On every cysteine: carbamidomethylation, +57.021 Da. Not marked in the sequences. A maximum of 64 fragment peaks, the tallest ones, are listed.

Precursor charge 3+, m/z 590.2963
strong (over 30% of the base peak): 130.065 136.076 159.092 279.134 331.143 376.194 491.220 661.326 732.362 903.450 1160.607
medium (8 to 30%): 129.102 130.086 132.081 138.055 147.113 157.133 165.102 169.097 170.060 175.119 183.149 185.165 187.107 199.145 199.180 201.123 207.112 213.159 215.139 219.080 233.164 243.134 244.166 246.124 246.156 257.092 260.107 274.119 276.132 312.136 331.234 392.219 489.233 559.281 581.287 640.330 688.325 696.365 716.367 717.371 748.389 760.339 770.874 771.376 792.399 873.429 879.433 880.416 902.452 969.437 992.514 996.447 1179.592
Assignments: 175.119 -> y1 +R, 376.194 -> y4 +GSG, 491.220 -> y5 +D, 661.326 -> y7 +AV, 732.362 -> y8 +A, 879.433 -> y9 +F, 992.514 -> y10 +L, 1160.607 -> y12 +PA, 748.389 -> y15(2+) +PTH, 274.119 -> b2 +WS, 1179.592 -> b11, 640.330 -> y13-H2O(2+), 688.325 -> b6-H2O, 246.124 -> a2, 159.092 -> imm W
Possible peptides:
#1 WSPTHPALFAAVDGSGR: high, 99%
Modified residues: none; Chemical formula: C80H117N23O23; Calculated mass: 1767.8693 Da; Precursor mass error: -1.2 ppm; Matched intensity: 35%; Bond coverage: 10 of 16; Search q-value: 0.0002; Protein: Cytoplasmic dynein 1 intermediate chain (PSYICH_LOCUS11928, A0A9P0CZT1); Protein positions: 540-556; Taxon: Psylliodes chrysocephalus; Measured neutral mass: 1767.867 Da; Stretches of unproven order: W1-S2, P3-H5, P6-A7, G14-G16

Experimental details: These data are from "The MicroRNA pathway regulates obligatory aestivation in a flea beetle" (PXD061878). Sample: Psylliodes chrysocephalus. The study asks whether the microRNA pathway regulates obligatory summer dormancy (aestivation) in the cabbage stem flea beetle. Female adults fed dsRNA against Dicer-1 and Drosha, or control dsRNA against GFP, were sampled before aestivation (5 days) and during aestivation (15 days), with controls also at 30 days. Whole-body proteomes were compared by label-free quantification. Experimental condition: material: whole body, adult females (pool of 4). Protease for the digest: trypsin. Fragmentation: HCD; instrument: Q Exactive.